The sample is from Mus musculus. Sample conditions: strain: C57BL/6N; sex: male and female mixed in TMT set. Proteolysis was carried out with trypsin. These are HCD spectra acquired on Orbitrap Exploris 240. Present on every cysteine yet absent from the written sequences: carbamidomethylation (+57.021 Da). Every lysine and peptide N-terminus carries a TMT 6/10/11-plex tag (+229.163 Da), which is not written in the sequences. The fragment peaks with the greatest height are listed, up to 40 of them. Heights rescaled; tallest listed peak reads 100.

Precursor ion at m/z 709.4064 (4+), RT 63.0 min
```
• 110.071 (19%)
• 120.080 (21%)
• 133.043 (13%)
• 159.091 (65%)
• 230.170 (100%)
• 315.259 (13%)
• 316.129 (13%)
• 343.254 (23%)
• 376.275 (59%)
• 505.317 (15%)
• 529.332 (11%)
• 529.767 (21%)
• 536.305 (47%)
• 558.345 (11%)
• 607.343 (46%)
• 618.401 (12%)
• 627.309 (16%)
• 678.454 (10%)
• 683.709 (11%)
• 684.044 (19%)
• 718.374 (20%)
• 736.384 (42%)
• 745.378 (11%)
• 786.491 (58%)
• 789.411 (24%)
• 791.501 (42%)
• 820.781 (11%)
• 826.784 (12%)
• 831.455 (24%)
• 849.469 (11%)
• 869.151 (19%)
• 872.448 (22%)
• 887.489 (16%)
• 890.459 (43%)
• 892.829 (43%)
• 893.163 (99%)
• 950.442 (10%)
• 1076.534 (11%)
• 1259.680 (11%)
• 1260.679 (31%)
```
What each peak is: {"376.275": "y1 +K", "505.317": "y2 +E", "618.401": "y3 +L", "786.491": "y5 +PA", "678.454": "y8^2 +LVK", "791.501": "y10^2 +PE", "831.455": "y16^3", "343.254": "b1 +L", "529.332": "b2 +W", "950.442": "b5 +CTC", "627.309": "b7^2 +FR", "683.709": "b12^3", "315.259": "a1", "120.080": "Imm-F", "133.043": "Imm-C(cam)", "159.091": "Imm-W", "230.170": "cleaved tag", "684.044": "b12^3 13C"}
Best match: LWCTCFRPELVKPALEK (prob. 99%)
Elemental formula: C122[13C]12H215N28[15N]3O31S2
Calculated mass: 2833.5955 Da
Share of listed intensity explained: 47%
Bonds covered: 9 of 16
Measured neutral mass: 2833.596 Da
Stretches of unproven order: C3-C5, F6-R7, P8-E9, L10-K12, P13-A14
Further peaks fit a co-eluting peptide: TNLCATWEALEACK/3 at m/z 709.03, with y2 536.305, b3 558.345, y3 607.343, b4 718.374, y4 736.384, b5 789.411, y5 849.469, b6 890.459, b7 1076.534